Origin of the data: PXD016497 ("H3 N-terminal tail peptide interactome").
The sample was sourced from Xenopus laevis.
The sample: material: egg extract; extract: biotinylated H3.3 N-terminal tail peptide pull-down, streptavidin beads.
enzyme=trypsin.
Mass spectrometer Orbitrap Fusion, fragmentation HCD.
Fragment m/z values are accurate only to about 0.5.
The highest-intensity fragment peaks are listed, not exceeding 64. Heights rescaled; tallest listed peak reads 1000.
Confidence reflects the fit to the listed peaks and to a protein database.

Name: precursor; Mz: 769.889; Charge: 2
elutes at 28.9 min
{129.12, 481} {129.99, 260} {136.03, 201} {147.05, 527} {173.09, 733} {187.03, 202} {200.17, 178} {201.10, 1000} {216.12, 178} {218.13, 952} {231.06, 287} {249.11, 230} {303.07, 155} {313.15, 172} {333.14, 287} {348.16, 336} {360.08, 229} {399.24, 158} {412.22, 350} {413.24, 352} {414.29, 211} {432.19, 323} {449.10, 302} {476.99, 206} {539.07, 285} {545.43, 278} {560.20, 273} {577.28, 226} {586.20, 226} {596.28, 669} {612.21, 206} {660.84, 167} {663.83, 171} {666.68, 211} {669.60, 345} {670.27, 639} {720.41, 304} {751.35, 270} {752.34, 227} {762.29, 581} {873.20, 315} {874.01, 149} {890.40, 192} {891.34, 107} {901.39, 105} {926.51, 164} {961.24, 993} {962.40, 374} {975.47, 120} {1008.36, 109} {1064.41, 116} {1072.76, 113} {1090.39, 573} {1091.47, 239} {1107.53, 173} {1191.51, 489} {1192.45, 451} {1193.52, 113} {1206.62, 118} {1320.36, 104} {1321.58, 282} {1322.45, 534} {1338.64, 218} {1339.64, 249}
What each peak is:
b2 201.10
y9 961.24
y2 218.13
a2 173.09
y11++ 596.28
y12++ 670.27
y7 762.29
y10 1090.39
y1 147.05
y11 1191.51
y1-H2O 129.12
y11 iso1 1192.45
y9 iso1 962.40
b3 348.16
y4 432.19
b4 449.10
y3 333.14
b12 1321.58
b5-H2O 560.20
y10 iso1 1091.47
y12 1338.64
y8 890.40
y2-H2O 200.17
b10 1107.53
b9-NH3 975.47
b11 1206.62
y8 iso1 891.34
Best match: SLFTEAQSKDVDAK, firm
PTMs: none
Monoisotopic mass: 1537.7624 Da
Share of listed intensity explained: 59%
Cleavages seen: 10 of 13